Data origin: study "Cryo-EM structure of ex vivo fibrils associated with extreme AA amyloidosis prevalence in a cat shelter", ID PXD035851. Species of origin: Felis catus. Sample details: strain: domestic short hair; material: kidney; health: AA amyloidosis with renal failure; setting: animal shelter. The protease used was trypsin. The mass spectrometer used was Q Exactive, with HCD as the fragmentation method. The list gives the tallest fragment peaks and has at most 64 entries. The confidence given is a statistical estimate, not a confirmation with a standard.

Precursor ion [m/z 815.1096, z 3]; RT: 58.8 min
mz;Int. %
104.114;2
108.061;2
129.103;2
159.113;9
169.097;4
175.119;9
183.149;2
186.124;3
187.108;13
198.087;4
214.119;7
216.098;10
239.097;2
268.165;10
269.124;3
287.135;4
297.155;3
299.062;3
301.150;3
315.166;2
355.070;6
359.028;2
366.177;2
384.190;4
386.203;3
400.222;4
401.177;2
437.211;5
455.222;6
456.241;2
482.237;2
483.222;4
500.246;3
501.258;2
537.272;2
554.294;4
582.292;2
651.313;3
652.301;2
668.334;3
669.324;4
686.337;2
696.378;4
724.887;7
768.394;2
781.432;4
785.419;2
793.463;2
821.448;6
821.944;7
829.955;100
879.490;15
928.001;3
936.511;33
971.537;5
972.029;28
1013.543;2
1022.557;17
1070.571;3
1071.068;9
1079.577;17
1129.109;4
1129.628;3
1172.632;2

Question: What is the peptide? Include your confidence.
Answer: VSVNTANVPLGPQLMEVTVYRR
Assignment confidence: 99%

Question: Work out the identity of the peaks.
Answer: 175.119 [y1] | 793.463 [y6] | 696.378 [y11++] | 724.887 [y12++] | 781.432 [y13++] | 829.955 [y14++] | 879.490 [y15++] | 936.511 [y16++] | 972.029 [y17++] | 1022.557 [y18++] | 1079.577 [y19++] | 1129.109 [y20++] | 1172.632 [y21++] | 187.108 [b2] | 400.222 [b4] | 501.258 [b5] | 686.337 [b7] | 785.419 [b8] | 821.448 [y14-NH3++] | 928.001 [y16-NH3++] | 1013.543 [y18-H2O++] | 1070.571 [y19-H2O++] | 1071.068 [y19-NH3++] | 169.097 [b2-H2O] | 268.165 [b3-H2O] | 554.294 [b6-H2O] | 668.334 [b7-H2O] | 669.324 [b7-NH3] | 768.394 [b8-NH3] | 159.113 [a2] | 186.124 [internal VN-CO] | 198.087 [internal NT-H2O] | 214.119 [internal VN] | 216.098 [internal NT] | 269.124 [internal NTA-H2O] | 287.135 [internal NTA] | 297.155 [internal VNT-H2O] | 301.150 [internal SVN] | 315.166 [internal VNT] | 386.203 [internal VNTA] | 401.177 [internal NTAN] | 821.944 [y14-NH3++ isotope]

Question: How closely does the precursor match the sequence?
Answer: Calculated m/z: 815.1090; error: +0.7 ppm.

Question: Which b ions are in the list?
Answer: b2, b4, b5, b7 and b8.